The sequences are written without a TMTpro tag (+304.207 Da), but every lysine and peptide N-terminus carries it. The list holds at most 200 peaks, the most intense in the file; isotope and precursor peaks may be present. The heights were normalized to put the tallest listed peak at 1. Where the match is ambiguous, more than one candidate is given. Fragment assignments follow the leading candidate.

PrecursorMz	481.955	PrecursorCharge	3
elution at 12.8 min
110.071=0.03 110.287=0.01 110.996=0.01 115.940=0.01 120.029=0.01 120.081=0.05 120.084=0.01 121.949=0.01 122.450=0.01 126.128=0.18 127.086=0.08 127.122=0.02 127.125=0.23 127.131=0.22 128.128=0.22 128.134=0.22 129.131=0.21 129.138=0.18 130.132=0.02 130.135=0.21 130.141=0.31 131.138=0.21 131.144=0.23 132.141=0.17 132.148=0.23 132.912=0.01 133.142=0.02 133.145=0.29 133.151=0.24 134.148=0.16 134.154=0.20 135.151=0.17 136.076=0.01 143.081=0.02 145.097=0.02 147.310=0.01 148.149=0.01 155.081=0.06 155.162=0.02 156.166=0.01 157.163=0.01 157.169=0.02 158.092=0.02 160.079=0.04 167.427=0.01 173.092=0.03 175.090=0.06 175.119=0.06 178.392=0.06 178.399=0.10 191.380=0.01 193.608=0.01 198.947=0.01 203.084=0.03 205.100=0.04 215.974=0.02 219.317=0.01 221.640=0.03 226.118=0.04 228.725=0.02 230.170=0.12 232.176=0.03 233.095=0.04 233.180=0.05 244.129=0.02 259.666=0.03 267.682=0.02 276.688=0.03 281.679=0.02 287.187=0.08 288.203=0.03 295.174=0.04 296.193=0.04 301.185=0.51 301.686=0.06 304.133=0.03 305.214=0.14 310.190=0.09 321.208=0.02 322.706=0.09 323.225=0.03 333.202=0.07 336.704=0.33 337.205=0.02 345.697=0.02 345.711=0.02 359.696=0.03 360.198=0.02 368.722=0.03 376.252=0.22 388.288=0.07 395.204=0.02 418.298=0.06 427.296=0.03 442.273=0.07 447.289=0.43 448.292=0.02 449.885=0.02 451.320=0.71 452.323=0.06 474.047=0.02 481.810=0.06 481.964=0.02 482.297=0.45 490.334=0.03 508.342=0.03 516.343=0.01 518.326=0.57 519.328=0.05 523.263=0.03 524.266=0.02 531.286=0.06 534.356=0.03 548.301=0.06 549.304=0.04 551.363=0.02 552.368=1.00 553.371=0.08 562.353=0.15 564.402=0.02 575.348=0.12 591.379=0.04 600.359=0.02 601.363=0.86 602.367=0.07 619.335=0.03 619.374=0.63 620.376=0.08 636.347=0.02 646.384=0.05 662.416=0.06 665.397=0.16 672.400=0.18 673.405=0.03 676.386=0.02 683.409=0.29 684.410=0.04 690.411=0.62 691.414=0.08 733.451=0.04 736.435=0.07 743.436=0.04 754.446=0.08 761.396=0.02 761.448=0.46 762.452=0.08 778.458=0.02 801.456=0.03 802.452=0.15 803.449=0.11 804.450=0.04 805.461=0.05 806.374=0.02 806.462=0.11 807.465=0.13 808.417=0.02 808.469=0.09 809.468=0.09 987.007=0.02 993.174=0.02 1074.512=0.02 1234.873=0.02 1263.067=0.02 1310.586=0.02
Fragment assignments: 552.368 = y2, 601.363 = b4-H2O, 451.320 = y1, 619.374 = b4, 690.411 = b5, 518.326 = b3, 761.448 = b6, 447.289 = b2, 130.141 = reporter ion, 683.409 = y3, 133.145 = reporter ion, 133.151 = reporter ion, 132.148 = reporter ion, 127.125 = reporter ion, 131.144 = reporter ion, 128.134 = reporter ion, 127.131 = reporter ion, 376.252 = b1, 128.128 = reporter ion, 129.131 = reporter ion, 130.135 = reporter ion, 131.138 = reporter ion, 134.154 = reporter ion, 129.138 = reporter ion, 672.400 = b5-H2O, 126.128 = reporter ion, 132.141 = reporter ion, 135.151 = reporter ion, 665.397 = y3-H2O, 134.148 = reporter ion, 305.214 = cleaved tag, 807.465 = y5-H2O, 808.469 = y5-H2O 13C, 809.468 = y5-H2O 13C2, 691.414 = b5 13C, 620.376 = b4 13C, 553.371 = y2 13C, 754.446 = y4, 762.452 = b6 13C, 602.367 = b4-H2O 13C, 333.202 = y3-H2O²⁺, 736.435 = y4-H2O, 662.416 = a5, 175.090 = int. AM-CO, 452.323 = y1 13C, 155.081 = int. AT-H2O, 519.328 = b3 13C, 233.095 = int. MT, 733.451 = a6, 226.118 = int. AAT-H2O, 591.379 = a4, 743.436 = b6-H2O, 684.410 = y3 13C, 205.100 = int. MT-CO, 534.356 = y2-H2O, 173.092 = int. AT, 304.133 = int. AMT, 368.722 = y4-H2O²⁺, 276.688 = y2²⁺, 673.405 = b5-H2O 13C, 203.084 = int. AM, 490.334 = a3, 448.292 = b2 13C, 244.129 = int. AAT, 143.081 = int. AA, 267.682 = y2-H2O²⁺, 127.122 = reporter ion, 133.142 = reporter ion, 145.097 = int. AT-CO, 130.132 = reporter ion
Assignment: AAATAAMTK (99%)
Modified residues: only the fixed ones | Explained intensity: 72% | Organism: Saccharomyces cerevisiae | Precursor neutral mass: 1442.843 Da

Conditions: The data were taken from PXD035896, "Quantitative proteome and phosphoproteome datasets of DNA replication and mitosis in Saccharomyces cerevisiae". Biological source: Saccharomyces cerevisiae. Sample details: strain: W303; material: cells; genotype: wild type; medium: YEPD (yeast extract, peptone, glucose); method: TMT isobaric labelling. Proteolysis: trypsin. Fragmentation | HCD.